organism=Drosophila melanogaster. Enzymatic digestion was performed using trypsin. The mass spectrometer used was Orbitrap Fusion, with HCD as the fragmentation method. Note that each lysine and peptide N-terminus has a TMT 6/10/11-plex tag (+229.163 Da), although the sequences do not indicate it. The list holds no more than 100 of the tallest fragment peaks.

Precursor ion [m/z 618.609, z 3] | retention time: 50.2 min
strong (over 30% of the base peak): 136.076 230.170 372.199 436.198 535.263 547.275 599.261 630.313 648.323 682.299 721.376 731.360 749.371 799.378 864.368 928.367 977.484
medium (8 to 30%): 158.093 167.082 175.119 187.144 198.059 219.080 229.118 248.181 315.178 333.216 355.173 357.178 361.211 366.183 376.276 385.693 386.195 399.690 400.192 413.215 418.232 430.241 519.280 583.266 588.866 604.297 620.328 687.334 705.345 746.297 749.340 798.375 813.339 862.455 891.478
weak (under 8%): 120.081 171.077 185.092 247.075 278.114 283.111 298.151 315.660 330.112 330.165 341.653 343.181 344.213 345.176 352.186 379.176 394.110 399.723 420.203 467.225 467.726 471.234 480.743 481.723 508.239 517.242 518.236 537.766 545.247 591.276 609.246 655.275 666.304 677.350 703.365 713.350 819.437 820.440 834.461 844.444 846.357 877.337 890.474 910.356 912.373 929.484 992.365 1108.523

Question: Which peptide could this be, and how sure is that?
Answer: MGETTIDMM[+15.9949]YGGM[+15.9949]R
Confidence: near certain, 98%

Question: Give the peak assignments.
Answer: 749.371 = b5, 977.484 = b7, 535.263 = y5-CH4SO, 547.275 = b3, 648.323 = b4, 731.360 = b5-H2O, 372.199 = y4-CH4SO, 136.076 = Imm-Y, 230.170 = whole tag, 630.313 = b4-H2O, 599.261 = y5, 721.376 = a5, 682.299 = y6-CH4SO, 928.367 = y8-CH4SO, 436.198 = y4, 418.232 = b2, 175.119 = y1, 361.211 = b1, 519.280 = a3, 813.339 = y7-CH4SO, 620.328 = a4, 862.455 = b6, 746.297 = y6, 229.118 = internal ID, 315.178 = y3-CH4SO, 158.093 = y1-NH3, 219.080 = internal DM-CO, 333.216 = a1, 1108.523 = b8, 992.365 = y8, 834.461 = a6, 330.165 = internal TID, 379.176 = y3, 394.110 = internal DMM[+15.9949], 844.444 = b6-H2O, 877.337 = y7, 278.114 = internal YGG, 247.075 = internal DM

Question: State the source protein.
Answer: Probable citrate synthase, mitochondrial (Cs1, Q9W401), residues 61 to 74 (other genes whose proteins hold it: 1).

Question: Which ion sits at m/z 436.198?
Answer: The ion y4 gives the peak at m/z 436.198; it corresponds to the last 4 residues (GGMR), charge 1+.

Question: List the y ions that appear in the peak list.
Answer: y1, y3, y4, y5, y6, y7 and y8.